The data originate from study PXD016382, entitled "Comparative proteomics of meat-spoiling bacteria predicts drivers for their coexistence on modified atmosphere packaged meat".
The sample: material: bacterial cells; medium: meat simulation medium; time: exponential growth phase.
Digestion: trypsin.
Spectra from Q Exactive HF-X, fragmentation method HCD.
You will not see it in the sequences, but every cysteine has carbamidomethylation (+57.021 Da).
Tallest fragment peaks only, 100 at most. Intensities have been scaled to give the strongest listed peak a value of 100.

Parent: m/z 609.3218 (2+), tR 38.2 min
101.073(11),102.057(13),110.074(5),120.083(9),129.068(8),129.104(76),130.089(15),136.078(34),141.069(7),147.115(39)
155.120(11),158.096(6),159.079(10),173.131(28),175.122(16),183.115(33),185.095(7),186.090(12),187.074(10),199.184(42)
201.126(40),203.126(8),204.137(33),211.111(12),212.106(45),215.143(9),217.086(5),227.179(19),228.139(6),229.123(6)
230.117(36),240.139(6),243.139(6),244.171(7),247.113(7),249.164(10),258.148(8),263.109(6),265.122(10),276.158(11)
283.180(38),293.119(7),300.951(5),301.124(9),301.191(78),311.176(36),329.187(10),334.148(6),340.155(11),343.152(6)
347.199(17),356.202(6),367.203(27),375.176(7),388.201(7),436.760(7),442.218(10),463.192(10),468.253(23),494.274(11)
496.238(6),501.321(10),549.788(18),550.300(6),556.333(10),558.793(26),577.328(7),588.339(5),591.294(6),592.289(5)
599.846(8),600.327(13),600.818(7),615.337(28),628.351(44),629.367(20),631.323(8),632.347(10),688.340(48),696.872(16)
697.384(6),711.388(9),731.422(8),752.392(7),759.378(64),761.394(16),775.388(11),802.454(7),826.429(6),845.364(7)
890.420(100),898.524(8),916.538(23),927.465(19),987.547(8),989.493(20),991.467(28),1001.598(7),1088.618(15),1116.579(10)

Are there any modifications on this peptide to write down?
Affirmative: oxidation on M5.

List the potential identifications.
ILTDM[+15.9949]PELNR
Est. probability: 98%

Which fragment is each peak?
y7+	890.420
y5+	628.351
a2+	199.184
y8+	991.467
b2+	227.179
y8-CH4SO+	927.465
y1+	175.122
immonium E	102.057
y6+	775.388
y6-CH4SO+	711.388
y6++	388.201
b7-CH4SO+	752.392
parent-CH4SO++	577.328
y8++	496.238
y1-NH3+	158.096